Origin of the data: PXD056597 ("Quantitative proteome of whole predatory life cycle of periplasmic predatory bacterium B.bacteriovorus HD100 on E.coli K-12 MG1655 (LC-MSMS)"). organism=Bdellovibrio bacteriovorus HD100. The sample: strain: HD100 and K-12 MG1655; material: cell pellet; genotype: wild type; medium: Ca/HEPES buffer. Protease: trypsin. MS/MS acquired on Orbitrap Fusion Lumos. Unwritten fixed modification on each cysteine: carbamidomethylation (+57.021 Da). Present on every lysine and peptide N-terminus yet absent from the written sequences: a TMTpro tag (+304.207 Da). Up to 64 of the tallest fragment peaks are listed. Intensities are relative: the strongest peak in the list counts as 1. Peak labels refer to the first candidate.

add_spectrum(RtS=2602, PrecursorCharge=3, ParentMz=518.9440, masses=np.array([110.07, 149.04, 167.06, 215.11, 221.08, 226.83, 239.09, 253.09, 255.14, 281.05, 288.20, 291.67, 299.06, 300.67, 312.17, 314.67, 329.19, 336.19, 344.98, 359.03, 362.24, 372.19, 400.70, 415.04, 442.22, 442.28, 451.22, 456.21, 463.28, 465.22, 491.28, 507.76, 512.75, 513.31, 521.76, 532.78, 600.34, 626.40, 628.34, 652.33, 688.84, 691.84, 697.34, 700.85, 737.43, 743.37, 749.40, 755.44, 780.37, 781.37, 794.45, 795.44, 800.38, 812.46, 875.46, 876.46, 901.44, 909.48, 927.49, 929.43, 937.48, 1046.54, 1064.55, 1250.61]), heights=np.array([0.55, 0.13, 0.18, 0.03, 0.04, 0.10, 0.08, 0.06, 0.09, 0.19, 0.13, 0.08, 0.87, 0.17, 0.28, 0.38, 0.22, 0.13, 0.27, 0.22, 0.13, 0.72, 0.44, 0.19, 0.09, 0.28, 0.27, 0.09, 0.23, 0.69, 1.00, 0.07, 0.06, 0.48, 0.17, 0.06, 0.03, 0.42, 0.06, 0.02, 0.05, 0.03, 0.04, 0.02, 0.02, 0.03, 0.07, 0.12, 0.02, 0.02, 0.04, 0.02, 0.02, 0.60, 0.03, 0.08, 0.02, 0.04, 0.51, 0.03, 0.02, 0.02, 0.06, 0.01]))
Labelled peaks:
mz,ion
329.19,y3 +GPR
442.28,y4 +I
513.31,y5 +A
626.40,y6 +L
755.44,y7 +E
812.46,y8 +G
927.49,y9 +D
1064.55,y10 +H
532.78,y10^2+
362.24,b1 +G
491.28,b2 +E
628.34,b3 +H
314.67,b3^2+
743.37,b4 +D
372.19,b4^2+
800.38,b5 +G
400.70,b5^2+
929.43,b6 +E
465.22,b6^2+
521.76,b7^2+ +L
255.14,y2-NH3
312.17,y3-NH3
737.43,y7-H2O
794.45,y8-H2O
795.44,y8-NH3
909.48,y9-H2O
1046.54,y10-H2O
456.21,b6-H2O^2+
512.75,b7-H2O^2+
463.28,a2
600.34,a3
901.44,a6
253.09,int. HD
110.07,immonium H
Hits: {"GEHDGELAIGPR": "confident, 99%"}
Modified residues: only the fixed ones
Molecular formula: C60[13C]7H108N18[15N]2O22
Error: -1.3 ppm
Explained intensity: 69%
Bonds covered: 9 of 11
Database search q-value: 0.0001
Source protein: Outer membrane protein beta-barrel domain-containing protein (Bd1703, Q6MMD2)
Location: 92-103